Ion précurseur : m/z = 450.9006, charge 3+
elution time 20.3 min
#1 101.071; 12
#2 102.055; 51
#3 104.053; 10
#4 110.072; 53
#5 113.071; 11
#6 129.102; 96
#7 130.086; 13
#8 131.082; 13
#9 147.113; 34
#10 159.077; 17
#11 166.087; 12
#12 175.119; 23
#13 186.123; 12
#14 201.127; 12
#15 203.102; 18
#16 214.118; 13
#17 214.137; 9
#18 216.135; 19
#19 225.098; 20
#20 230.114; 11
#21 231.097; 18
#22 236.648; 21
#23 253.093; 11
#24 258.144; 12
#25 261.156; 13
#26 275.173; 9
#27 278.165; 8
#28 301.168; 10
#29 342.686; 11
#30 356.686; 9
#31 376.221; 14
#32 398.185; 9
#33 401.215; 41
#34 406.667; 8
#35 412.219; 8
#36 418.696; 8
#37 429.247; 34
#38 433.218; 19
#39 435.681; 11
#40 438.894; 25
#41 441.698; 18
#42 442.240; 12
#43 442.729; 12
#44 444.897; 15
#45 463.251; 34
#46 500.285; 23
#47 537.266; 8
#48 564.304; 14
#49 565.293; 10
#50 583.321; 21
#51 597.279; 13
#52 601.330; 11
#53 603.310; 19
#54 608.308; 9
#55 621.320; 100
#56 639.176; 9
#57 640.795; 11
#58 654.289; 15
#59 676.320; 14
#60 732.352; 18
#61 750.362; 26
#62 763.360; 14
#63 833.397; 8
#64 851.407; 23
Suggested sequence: SKNVATEGTSTQK
Est. probability: 0.99
PTMs: none
Elemental formula: C54H95N17O23
Theoretical neutral mass: 1349.6787 Da
Precursor mass error: +1.0 ppm
Share of listed intensity explained: 52%
From protein: ATP-dependent RNA helicase DDX24 (DDX24, Q9GZR7)
Protein positions: 104-116
Taxon: Homo sapiens
Order taken from the database: S1-K2, N3-V4
Identified fragments:
#1 101.071; 12 (Imm-Q)
#2 102.055; 51 (Imm-E)
#3 104.053; 10 (unknown)
#4 110.072; 53 (unknown)
#5 113.071; 11 (unknown)
#6 129.102; 96 (y1-18)
#7 130.086; 13 (y1-17)
#8 131.082; 13 (unknown)
#9 147.113; 34 (y1)
#10 159.077; 17 (unknown)
#11 166.087; 12 (unknown)
#12 175.119; 23 (unknown)
#13 186.123; 12 (unknown)
#14 201.127; 12 (unknown)
#15 203.102; 18 (unknown)
#16 214.118; 13 (unknown)
#17 214.137; 9 (unknown)
#18 216.135; 19 (b2)
#19 225.098; 20 (unknown)
#20 230.114; 11 (unknown)
#21 231.097; 18 (unknown)
#22 236.648; 21 (unknown)
#23 253.093; 11 (unknown)
#24 258.144; 12 (y2-17)
#25 261.156; 13 (unknown)
#26 275.173; 9 (y2)
#27 278.165; 8 (unknown)
#28 301.168; 10 (b6^2)
#29 342.686; 11 (unknown)
#30 356.686; 9 (b7-18^2)
#31 376.221; 14 (y3)
#32 398.185; 9 (unknown)
#33 401.215; 41 (unknown)
#34 406.667; 8 (unknown)
#35 412.219; 8 (b4-17)
#36 418.696; 8 (unknown)
#37 429.247; 34 (b4)
#38 433.218; 19 (unknown)
#39 435.681; 11 (unknown)
#40 438.894; 25 (unknown)
#41 441.698; 18 (unknown)
#42 442.240; 12 (unknown)
#43 442.729; 12 (unknown)
#44 444.897; 15 (p-18^3)
#45 463.251; 34 (y4)
#46 500.285; 23 (b5)
#47 537.266; 8 (unknown)
#48 564.304; 14 (y5)
#49 565.293; 10 (unknown)
#50 583.321; 21 (b6-18)
#51 597.279; 13 (unknown)
#52 601.330; 11 (b6)
#53 603.310; 19 (y6-18)
#54 608.308; 9 (unknown)
#55 621.320; 100 (y6)
#56 639.176; 9 (unknown)
#57 640.795; 11 (unknown)
#58 654.289; 15 (unknown)
#59 676.320; 14 (unknown)
#60 732.352; 18 (y7-18)
#61 750.362; 26 (y7)
#62 763.360; 14 (unknown)
#63 833.397; 8 (y8-18)
#64 851.407; 23 (y8)

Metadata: The sample was obtained from Homo sapiens. Sample details: material: glioblastoma cell line cells. Ion dissociation was performed by HCD.